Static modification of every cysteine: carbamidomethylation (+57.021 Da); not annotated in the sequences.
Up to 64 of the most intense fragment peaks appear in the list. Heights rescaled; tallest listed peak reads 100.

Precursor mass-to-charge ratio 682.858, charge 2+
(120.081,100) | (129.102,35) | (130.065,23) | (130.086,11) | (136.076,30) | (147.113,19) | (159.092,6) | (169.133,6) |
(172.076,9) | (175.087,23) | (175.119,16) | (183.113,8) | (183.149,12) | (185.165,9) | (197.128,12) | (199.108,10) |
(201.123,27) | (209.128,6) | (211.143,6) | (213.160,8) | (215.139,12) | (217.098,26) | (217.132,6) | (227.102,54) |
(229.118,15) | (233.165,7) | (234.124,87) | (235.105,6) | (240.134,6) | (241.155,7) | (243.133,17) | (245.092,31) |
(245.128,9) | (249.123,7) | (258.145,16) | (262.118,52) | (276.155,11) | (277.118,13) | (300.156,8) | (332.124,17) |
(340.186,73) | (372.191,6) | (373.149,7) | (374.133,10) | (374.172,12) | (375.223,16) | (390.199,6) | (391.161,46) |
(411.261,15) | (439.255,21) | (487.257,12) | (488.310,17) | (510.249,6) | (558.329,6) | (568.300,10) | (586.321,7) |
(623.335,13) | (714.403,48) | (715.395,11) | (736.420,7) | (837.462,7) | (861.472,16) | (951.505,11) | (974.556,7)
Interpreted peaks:
- 147.113: y1+ +K
- 276.155: y2+ +E
- 375.223: y3+ +V
- 488.310: y4+ +L
- 714.403: y6+ +PE
- 861.472: y7+ +F
- 974.556: y8+ +L
- 262.118: b2+ +NF
- 391.161: b3+ +E
- 129.102: y1-H2O+
- 130.086: y1-NH3+
- 258.145: y2-H2O+
- 245.092: b2-NH3+
- 373.149: b3-H2O+
- 374.133: b3-NH3+
- 234.124: a2+
- 185.165: internal LV-CO
- 199.108: internal PE-CO
- 213.160: internal LV
- 215.139: internal EL-CO
- 217.132: internal FP-CO
- 227.102: internal PE
- 243.133: internal EL
- 245.128: internal FP
- 249.123: internal FE-CO
- 277.118: internal FE
- 340.186: internal PEL
- 374.172: internal FPE
- 439.255: internal PELV
- 487.257: internal ELFP
- 568.300: internal PELVE
- 120.081: immonium F
Candidate: NFELFPELVEK (prob. 0.99)
Molecular formula: C65H97N13O19; Bond coverage: 8 of 10; From protein: Uncharacterized protein (TDE_0554, Q73Q89); Protein positions: 43-53; Organism: Treponema denticola; Measured neutral mass: 1363.701 Da; Stretches of unproven order: N1-F2, P6-E7
Likely also present: EVALNTIIFMGR (2+, m/z 682.37): y1+ 175.119, b2+ 229.118, b3+ 300.156, y4+ 510.249, y5+ 623.335, y6+ 736.420, y7+ 837.462, y8+ 951.505

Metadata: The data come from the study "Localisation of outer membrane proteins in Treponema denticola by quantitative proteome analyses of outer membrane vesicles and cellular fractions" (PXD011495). Sample source (organism): Treponema denticola ATCC 35405. The sample: strain: ATCC 35405. Peptides were generated by digestion with trypsin. Data were collected on Q Exactive.